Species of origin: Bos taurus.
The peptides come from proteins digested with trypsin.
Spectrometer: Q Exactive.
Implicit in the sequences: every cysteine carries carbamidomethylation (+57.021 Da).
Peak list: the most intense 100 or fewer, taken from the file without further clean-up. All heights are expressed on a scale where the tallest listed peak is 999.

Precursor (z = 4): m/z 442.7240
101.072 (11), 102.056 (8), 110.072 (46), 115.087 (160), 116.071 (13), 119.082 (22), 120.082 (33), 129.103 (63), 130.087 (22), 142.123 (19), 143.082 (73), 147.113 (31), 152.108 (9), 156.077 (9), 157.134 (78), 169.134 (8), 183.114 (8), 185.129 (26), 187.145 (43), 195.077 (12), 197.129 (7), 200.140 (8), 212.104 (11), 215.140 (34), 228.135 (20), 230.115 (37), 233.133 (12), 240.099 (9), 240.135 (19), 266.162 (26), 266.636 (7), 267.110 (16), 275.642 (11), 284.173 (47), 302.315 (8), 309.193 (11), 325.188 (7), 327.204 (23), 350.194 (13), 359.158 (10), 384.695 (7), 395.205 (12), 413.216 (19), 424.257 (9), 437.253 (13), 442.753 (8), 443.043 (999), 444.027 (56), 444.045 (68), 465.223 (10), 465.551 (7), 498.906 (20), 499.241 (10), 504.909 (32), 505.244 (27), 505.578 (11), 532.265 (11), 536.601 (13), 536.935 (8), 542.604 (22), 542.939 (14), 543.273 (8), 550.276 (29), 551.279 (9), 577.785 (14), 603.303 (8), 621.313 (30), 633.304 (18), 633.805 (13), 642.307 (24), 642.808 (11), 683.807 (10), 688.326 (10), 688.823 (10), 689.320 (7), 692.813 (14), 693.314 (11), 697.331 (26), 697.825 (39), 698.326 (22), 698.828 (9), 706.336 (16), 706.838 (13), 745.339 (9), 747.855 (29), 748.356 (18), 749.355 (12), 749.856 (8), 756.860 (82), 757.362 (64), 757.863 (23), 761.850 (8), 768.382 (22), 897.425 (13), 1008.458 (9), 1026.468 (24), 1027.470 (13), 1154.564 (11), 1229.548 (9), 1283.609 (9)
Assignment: AALTQEKEEFAHEHK (99%)
Modified residues: none
Chemical formula: C77H118N22O26
Precursor mass error: +4.6 ppm
Matched intensity: 50%
Bonds covered: 13 of 14
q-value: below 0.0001
Source protein: Malic enzyme (ME1, A0A3Q1MWC7)
Observed mass: 1766.867 Da
Order not shown by the fragments: none
Peaks accounted for:
- 101.072: Imm-Q
- 102.056: Imm-E
- 110.072: Imm-H
- 115.087: a2
- 120.082: Imm-F
- 129.103: y1-H2O
- 130.087: y1-NH3
- 143.082: b2
- 147.113: y1
- 157.134: internal AL-CO
- 185.129: internal AL
- 187.145: internal LT-CO
- 197.129: internal LT-H2O
- 212.104: internal TQ-H2O
- 215.140: internal LT
- 230.115: internal TQ
- 266.162: y2-H2O
- 266.636: y4-H2O++
- 267.110: internal HE
- 275.642: y4++
- 284.173: y2
- 359.158: internal TQE
- 384.695: y6++
- 395.205: y3-H2O
- 413.216: y3
- 504.909: y12+++
- 505.244: y12+++ isotope
- 505.578: y12+++ 2nd isotope
- 532.265: y4-H2O
- 542.604: y13+++
- 542.939: y13+++ isotope
- 543.273: y13+++ 2nd isotope
- 550.276: y4
- 551.279: y4 isotope
- 577.785: y9++
- 603.303: y5-H2O
- 621.313: y5
- 633.304: y10-H2O++
- 633.805: y10-H2O++ isotope
- 642.307: y10++
- 642.808: y10++ isotope
- 697.331: y11-H2O++
- 697.825: y11-NH3++
- 698.326: y11-NH3++ isotope
- 698.828: y11-NH3++ 2nd isotope
- 706.336: y11++
- 706.838: y11++ isotope
- 747.855: y12-H2O++
- 748.356: y12-H2O++ isotope
- 756.860: y12++
- 757.362: y12++ isotope
- 757.863: y12++ 2nd isotope
- 768.382: y6
- 897.425: y7
- 1008.458: y8-H2O
- 1026.468: y8
- 1027.470: y8 isotope
- 1154.564: y9
- 1283.609: y10